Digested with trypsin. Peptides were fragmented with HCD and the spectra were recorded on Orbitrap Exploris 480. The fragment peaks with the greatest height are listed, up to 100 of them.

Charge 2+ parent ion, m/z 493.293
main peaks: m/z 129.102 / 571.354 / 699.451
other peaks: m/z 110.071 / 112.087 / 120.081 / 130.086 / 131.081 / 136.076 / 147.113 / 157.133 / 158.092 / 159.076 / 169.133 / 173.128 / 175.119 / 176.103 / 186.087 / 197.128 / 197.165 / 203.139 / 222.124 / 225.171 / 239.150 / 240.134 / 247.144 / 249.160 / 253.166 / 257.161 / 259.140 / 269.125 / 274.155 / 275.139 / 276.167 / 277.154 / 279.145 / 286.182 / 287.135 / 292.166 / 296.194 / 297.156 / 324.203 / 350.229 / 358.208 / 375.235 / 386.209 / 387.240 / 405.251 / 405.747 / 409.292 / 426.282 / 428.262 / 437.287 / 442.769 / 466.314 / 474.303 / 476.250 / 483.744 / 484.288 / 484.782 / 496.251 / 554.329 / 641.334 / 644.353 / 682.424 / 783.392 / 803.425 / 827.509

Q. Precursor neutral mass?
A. Applying (m/z − 1.00728) × 2 yields 984.571 Da.

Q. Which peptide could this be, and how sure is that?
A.
1) TGQKPVVTR, secure, 99%

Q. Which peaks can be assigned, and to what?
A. {"112.087": "immonium R-NH3", "131.081": "a2", "158.092": "y1-NH3", "159.076": "b2", "169.133": "int. PV-CO", "175.119": "y1", "186.087": "int. GQ", "197.128": "int. PV", "257.161": "int. QK", "259.140": "a3", "269.125": "b3-H2O", "276.167": "y2", "286.182": "y5²⁺", "287.135": "b3", "296.194": "int. PVV", "350.229": "y6²⁺", "358.208": "y3-NH3", "375.235": "y3", "405.251": "y7-H2O²⁺", "405.747": "y7-NH3²⁺", "442.769": "y8²⁺", "474.303": "y4", "484.288": "precursor-H2O²⁺", "484.782": "precursor-NH3²⁺", "554.329": "y5-NH3", "571.354": "y5", "682.424": "y6-NH3", "699.451": "y6", "827.509": "y7"}

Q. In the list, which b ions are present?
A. b2 and b3.

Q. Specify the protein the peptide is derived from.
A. Large ribosomal subunit protein uL5 (rplE, A0A857DH85), residues 61 to 69.